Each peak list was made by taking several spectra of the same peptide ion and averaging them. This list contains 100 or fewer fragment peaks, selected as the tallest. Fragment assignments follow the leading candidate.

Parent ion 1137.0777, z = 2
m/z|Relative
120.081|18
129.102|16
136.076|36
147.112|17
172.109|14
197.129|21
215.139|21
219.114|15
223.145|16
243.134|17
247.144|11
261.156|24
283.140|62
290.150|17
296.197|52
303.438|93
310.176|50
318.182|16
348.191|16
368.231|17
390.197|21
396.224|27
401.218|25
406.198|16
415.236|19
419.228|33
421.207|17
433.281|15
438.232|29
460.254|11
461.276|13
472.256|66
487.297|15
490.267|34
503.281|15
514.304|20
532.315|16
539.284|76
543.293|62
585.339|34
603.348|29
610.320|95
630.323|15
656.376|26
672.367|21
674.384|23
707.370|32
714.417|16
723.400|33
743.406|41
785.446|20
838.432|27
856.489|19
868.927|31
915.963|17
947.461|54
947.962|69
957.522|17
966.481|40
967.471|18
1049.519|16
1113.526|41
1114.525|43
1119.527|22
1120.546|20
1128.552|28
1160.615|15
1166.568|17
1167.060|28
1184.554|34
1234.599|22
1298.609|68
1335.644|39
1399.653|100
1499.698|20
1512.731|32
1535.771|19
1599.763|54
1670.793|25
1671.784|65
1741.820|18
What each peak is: 1399.65 -> y12, 610.32 -> y5, 539.28 -> y4, 1298.61 -> y11, 1599.76 -> y14, 296.20 -> b3-H2O, 310.18 -> y2, 1114.53 -> y9 isotope, 743.41 -> b8-H2O, 1113.53 -> y9, 966.48 -> y8, 1335.64 -> y12-CH4SO, 136.08 -> immonium Y, 585.34 -> b6-H2O, 1184.55 -> y10, 419.23 -> internal-TVFA, 723.40 -> y6, 1512.73 -> y13, 603.35 -> b6, 438.23 -> y3, 1128.55 -> parent-NH3++, 838.43 -> y7, 656.38 -> b7-H2O, 1670.79 -> y15, 674.38 -> b7, 1234.60 -> y11-CH4SO, 215.14 -> b2, 197.13 -> b2-H2O, 514.30 -> b5-H2O, 1120.55 -> y10-CH4SO, 1535.77 -> y14-CH4SO, 856.49 -> b9-H2O, 1741.82 -> y16, 967.47 -> y8 isotope, 120.08 -> immonium F, 957.52 -> b10-H2O, 290.15 -> internal-FAA, 1166.57 -> y10-H2O, 147.11 -> y1, 421.21 -> y3-NH3, 348.19 -> internal-TVF, 129.10 -> y1-H2O, 318.18 -> internal-VFA, 532.32 -> b5, 1049.52 -> y9-CH4SO, 1160.62 -> b12, 433.28 -> a4, 219.11 -> internal-FA, 461.28 -> b4, 247.14 -> internal-VF
Interpretation: ITVFAAASLTNAM[+15.9949]QDIATQYK [99%]
Modifications: oxidation on M13
Matched intensity: 61%
Backbone bonds with an ion: 18 of 20
Residues whose order the peaks leave open: I1-T2, V3-F4

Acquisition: The sample originates from Escherichia coli. Fragmentation used: HCD.